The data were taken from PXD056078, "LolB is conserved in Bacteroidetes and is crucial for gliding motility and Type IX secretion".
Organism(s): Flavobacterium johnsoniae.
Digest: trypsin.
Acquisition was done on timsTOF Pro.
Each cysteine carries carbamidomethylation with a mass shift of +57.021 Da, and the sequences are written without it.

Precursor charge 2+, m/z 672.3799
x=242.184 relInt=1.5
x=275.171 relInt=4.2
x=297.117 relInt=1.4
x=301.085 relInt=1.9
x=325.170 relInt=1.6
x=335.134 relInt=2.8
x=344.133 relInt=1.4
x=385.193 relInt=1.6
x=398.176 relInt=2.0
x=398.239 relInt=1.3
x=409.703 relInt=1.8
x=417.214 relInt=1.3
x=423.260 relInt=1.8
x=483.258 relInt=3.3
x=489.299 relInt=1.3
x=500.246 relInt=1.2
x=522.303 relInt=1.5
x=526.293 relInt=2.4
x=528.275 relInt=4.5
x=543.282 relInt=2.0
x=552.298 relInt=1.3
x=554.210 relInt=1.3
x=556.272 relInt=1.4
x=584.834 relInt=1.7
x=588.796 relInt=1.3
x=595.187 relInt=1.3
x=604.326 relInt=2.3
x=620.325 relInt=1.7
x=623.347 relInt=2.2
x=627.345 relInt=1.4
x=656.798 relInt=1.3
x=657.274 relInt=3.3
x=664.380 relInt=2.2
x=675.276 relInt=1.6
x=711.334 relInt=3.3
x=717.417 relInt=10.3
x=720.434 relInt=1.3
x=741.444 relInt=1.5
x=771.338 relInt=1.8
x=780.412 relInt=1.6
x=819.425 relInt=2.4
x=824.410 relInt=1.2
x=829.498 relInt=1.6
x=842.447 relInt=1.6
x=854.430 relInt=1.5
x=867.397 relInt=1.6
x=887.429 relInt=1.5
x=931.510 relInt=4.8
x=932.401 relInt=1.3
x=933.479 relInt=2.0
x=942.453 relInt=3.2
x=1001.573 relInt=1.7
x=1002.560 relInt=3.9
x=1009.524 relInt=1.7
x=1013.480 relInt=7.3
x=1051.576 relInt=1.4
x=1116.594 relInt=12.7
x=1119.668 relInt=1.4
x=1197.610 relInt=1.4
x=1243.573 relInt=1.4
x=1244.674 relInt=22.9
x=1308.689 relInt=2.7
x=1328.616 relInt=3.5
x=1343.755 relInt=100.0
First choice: VKDANVIN[Deamidated]TIAGK - near certain, 98%
Mods: deamidation on N8 | Molecular formula: C58H102N16O20 | Matched intensity: 62% | Measured neutral mass: 1342.745 Da | Stretches of unproven order: A4-N5, T9-I10, A11-K13
Explained peaks: 275.171 is y3+ | 489.299 is y5+ | 604.326 is y6+ | 717.417 is y7+ | 1001.573 is y10+ | 1116.594 is y11+ | 1244.674 is y12+ | 528.275 is b5+ | 627.345 is b6+ | 1051.576 is b10-H2O+ | 526.293 is b10-H2O++ | 1343.755 is prec+ | 398.239 is int ANVI